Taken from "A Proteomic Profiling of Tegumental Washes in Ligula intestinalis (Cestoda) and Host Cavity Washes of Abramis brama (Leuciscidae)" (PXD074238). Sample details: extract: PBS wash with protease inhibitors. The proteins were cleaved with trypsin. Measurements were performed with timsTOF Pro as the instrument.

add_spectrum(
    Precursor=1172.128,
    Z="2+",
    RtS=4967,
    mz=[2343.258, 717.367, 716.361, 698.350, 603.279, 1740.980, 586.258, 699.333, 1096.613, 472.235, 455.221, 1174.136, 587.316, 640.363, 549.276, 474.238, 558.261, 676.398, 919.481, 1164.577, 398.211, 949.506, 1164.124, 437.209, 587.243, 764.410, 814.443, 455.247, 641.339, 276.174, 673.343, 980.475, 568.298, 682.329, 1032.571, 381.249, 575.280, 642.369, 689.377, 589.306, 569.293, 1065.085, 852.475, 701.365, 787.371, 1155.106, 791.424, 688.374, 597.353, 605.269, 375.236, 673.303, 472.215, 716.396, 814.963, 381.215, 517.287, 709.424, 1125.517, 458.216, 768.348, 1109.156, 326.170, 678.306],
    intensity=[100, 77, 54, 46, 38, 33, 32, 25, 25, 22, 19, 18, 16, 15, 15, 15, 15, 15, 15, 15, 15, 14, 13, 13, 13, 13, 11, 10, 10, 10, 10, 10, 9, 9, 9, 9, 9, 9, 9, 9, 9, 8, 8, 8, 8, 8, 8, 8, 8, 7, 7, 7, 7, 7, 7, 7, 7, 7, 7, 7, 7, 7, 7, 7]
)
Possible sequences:
- QLTEMLPGILSQLGADSLTSLR - high, 90%
PTMs: none
Chemical formula: C101H175N27O34S
Theoretical neutral mass: 2342.2515 Da
Explained intensity: 48%
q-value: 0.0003
Precursor neutral mass: 2342.241 Da
Fragment ions: 2343.258 is precursor, 716.361 is b(6), 698.350 is b(6)-H2O, 603.279 is b(5), 1740.980 is y(17), 586.258 is b(5)-NH3, 699.333 is b(6)-NH3, 1096.613 is b(10), 472.235 is b(4), 455.221 is b(4)-NH3, 676.398 is y(6), 919.481 is y(9), 814.443 is y(16) 2+, 1032.571 is y(10), 381.249 is internal LPGI, 575.280 is a(5), 791.424 is y(7), 375.236 is y(3), 326.170 is b(3)-NH3